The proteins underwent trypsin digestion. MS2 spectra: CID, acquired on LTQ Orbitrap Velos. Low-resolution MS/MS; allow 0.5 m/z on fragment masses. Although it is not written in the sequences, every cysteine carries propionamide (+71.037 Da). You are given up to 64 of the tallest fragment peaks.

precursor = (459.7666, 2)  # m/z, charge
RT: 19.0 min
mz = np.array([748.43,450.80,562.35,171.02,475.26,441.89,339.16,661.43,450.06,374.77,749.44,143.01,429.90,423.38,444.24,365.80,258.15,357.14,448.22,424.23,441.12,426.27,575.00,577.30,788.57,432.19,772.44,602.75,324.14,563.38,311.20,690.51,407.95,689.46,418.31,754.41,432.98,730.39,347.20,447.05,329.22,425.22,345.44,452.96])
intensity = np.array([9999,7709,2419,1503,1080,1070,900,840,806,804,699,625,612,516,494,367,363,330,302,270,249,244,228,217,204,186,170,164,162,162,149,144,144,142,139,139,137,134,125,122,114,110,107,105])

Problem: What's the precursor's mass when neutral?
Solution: Applying (m/z − 1.00728) × 2 yields 917.519 Da.

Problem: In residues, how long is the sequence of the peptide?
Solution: It has 10 residues.

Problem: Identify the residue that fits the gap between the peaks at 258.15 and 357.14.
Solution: That is a gap of 98.99, so it matches valine (V) (residue mass 99.07).

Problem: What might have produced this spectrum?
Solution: AVSVSGGTIK
ID confidence: 99%
Runners-up: none

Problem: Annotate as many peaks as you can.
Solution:
418.31 → y4
475.26 → y5
562.35 → y6
661.43 → y7
748.43 → y8
374.77 → y8²⁺
171.02 → b2
258.15 → b3
357.14 → b4
444.24 → b5
772.44 → b9
365.80 → y8-H2O²⁺
339.16 → b4-H2O
426.27 → b5-H2O
143.01 → a2
450.80 → precursor-H2O²⁺
563.38 → y6 M+1
749.44 → y8 M+1

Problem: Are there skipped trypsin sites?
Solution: Missed cleavages: none.

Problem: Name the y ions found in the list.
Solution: y4, y5, y6, y7 and y8.